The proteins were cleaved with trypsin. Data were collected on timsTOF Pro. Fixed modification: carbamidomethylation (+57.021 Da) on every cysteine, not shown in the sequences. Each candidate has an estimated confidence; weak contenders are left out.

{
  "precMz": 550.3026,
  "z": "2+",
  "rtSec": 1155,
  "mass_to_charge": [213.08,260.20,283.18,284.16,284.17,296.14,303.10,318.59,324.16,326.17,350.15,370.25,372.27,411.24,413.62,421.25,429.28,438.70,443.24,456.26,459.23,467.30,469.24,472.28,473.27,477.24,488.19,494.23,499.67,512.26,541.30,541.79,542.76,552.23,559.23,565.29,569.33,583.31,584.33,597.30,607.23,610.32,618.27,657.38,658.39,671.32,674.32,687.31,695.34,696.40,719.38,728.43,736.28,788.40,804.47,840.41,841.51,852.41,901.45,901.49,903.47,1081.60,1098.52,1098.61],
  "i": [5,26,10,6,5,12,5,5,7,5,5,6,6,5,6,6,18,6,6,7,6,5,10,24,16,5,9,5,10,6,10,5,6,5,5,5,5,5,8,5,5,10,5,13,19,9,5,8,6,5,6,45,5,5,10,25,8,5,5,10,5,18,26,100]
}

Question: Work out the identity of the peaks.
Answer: 260.20: y2, 472.28: y4, 657.38: y6, 728.43: y7, 841.51: y8, 421.25: y8²⁺, 840.41: b8, 610.32: b6-H2O, 541.30: parent-H2O²⁺, 541.79: parent-NH3²⁺, 283.18: internal-GKP, 370.25: internal-IAGK

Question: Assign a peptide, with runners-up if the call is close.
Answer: EEIAGKPDLK [0.99]